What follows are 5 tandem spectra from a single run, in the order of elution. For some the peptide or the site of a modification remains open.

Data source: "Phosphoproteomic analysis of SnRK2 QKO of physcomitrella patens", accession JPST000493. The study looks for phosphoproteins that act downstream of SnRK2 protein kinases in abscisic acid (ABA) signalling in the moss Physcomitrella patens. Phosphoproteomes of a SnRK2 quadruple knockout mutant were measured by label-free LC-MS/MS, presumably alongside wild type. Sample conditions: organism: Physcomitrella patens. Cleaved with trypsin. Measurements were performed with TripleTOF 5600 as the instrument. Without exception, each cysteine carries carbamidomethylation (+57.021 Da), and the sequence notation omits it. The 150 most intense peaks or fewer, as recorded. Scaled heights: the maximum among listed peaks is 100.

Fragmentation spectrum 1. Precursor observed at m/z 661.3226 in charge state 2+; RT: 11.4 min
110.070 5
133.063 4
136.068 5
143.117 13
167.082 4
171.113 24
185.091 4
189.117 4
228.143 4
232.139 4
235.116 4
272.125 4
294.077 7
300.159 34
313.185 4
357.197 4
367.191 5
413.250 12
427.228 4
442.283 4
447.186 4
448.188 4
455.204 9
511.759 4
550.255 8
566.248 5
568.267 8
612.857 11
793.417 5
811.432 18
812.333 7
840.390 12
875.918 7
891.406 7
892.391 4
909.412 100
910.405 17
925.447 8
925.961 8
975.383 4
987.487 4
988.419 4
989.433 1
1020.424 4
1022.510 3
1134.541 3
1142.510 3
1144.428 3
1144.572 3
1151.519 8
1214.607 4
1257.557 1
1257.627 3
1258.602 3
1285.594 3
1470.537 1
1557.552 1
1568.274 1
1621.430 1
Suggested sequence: AVEIPSSINS[Phospho]PK (0.80)
Matched peaks: a2 143.12; internal PS-18 167.08; b2 171.11; internal PS 185.09; internal PSS 272.13; b3 300.16; y3-98 313.19; y4-98 427.23; y8^2 455.20; y9^2 511.76; y8-98 811.43; y8-18 891.41; y8-17 892.39; y8 909.41; y9 1022.51; y10 1151.52

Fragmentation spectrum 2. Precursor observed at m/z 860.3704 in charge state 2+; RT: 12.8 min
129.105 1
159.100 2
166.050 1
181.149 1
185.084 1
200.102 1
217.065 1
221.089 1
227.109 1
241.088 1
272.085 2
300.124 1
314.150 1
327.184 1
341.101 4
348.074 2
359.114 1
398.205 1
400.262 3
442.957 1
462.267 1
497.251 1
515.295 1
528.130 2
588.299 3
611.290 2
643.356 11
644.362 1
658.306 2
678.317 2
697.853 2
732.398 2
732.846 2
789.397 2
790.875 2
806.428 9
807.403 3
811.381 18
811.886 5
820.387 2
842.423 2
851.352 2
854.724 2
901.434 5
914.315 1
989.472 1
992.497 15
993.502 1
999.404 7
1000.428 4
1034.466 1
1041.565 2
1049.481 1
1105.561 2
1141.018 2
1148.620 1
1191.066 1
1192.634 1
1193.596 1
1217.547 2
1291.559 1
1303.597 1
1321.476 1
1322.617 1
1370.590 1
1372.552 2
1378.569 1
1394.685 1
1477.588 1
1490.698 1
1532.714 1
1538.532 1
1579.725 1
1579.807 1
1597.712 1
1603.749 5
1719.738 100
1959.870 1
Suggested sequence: AS[Phospho]SSDSIWYGADRPK (0.50); ASS[Phospho]SDSIWYGADRPK (0.45)
Too few site-determining ions to place the modification firmly.
Matched peaks for the first candidate: y3 400.26; y4 515.30; b5 528.13; y10-17^2 588.30; y6 643.36; y6 M+1 644.36; y12^2 697.85; y13-17^2 732.85; y7-17 789.40; y7 806.43; parent-98^2 811.38; parent-98^2 M+1 811.89; parent-18^2 851.35; b8 914.32; y8 992.50; y8 M+1 993.50; y9 1105.56; y10 1192.63; y12 1394.69; parent 1719.74

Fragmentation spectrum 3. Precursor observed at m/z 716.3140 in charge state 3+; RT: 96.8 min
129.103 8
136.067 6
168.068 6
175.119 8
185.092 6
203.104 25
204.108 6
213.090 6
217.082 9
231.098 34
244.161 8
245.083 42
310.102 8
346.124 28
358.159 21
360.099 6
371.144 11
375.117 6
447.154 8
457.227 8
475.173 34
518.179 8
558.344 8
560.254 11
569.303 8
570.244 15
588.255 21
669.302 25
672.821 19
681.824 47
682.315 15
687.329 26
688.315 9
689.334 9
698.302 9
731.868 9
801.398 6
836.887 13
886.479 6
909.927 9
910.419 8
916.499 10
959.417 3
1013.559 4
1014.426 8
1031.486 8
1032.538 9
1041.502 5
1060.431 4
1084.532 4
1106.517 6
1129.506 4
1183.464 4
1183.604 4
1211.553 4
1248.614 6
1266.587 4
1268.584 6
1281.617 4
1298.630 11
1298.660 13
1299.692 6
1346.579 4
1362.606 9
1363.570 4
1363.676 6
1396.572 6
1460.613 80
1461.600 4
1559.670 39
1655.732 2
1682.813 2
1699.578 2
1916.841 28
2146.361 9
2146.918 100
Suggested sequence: TEDEIVPSM[Oxidation]DTQES[Phospho]SVKR (0.50); TEDEIVPSM[Oxidation]DTQESS[Phospho]VKR (0.50)
Too few site-determining ions to place the modification firmly.
Matched peaks for the first candidate: y1 175.12; internal PS 185.09; a2 203.10; a2 M+1 204.11; b2-18 213.09; internal DT 217.08; b2 231.10; b3 346.12; internal PSM[Oxidation]D 447.15; b4 475.17; y5-98 558.34; b5-18 570.24; b5 588.26; b6-18 669.30; y12-98^2 681.82; b6 687.33; y14^2 836.89; y16-98^2 909.93; y8-98 916.50; y17-18^2 1014.43; y9 1129.51; y12-98 1362.61; y11 1363.57; y12 1460.61; y13 1559.67; y14-17 1655.73; y16 1916.84; parent 2146.92

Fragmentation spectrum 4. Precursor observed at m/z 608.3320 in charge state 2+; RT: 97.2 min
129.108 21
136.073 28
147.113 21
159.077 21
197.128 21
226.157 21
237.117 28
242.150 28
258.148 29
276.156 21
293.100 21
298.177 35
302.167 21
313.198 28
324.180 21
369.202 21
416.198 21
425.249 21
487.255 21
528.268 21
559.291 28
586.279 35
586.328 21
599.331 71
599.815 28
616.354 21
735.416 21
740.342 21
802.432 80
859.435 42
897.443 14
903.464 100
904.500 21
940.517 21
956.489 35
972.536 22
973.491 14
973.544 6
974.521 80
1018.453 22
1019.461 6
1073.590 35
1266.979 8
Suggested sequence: AAVATGEQVLEK (0.99)
Precursor mass error: -1.0 ppm | Bond coverage: 5 of 11 | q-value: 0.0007 | Residues the ladder does not order: A4-T5, G6-L10
Matched peaks: y1 147.11; internal TG 159.08; b3 242.15; y2-18 258.15; y2 276.16; parent-18^2 599.33; parent-17^2 599.82; y7 802.43; b10 940.52; y9 974.52; y10 1073.59

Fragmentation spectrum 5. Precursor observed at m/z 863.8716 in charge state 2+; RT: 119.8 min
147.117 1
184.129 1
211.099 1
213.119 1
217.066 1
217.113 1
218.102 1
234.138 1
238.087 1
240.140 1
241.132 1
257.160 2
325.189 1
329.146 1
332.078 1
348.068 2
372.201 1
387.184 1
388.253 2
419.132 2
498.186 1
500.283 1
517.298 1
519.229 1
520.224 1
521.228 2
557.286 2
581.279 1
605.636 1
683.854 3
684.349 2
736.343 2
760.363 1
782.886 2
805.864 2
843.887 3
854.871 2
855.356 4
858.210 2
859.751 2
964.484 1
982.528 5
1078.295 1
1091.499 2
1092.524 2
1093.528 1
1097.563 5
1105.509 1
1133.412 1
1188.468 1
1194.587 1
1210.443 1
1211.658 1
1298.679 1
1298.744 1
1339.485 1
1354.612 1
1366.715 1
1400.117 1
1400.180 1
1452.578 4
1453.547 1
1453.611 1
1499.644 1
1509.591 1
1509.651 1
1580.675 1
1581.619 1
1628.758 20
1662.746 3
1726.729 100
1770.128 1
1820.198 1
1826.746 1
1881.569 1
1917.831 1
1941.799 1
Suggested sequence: M[Oxidation]DS[Phospho]SLDTHNIELQK (0.55); M[Oxidation]DSS[Phospho]LDTHNIELQK (0.35)
Too few site-determining ions to place the modification firmly.
Matched peaks for the first candidate: y2-18 257.16; y3 388.25; y4 517.30; y12-98^2 683.85; parent-18^2 854.87; parent-17^2 855.36; y8 982.53; y9 1097.56; b10 1210.44; b11 1339.49; b12-98 1354.61; y12-98 1366.72; b12 1452.58; parent 1726.73